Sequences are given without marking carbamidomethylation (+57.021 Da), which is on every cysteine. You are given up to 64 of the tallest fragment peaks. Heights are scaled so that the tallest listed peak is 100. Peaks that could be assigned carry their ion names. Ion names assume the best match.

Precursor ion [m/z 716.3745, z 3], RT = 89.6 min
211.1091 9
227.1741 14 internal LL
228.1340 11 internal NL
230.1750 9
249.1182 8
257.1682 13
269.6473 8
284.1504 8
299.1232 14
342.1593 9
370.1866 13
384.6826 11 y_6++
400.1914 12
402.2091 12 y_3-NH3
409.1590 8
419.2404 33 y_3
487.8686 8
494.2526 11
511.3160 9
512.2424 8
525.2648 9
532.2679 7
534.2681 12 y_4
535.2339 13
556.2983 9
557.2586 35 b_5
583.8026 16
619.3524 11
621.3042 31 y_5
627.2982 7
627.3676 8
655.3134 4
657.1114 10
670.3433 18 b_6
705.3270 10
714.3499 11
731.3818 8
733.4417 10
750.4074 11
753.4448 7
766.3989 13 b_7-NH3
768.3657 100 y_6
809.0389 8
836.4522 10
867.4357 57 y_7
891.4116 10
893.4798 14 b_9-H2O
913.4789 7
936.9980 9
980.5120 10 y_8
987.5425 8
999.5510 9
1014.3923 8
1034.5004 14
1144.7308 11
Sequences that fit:
1. DVDNLLLGAAQGLVFSDPFR - good
Molecular formula: C97H151N25O30; Bond coverage: 8 of 19; Order not fixed by the main ion series: D1-L5, L7-G12, P18-R20

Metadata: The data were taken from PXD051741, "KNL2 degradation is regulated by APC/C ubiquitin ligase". Sample: Arabidopsis thaliana. Cleavage enzyme: trypsin. The measurements were made on maXis.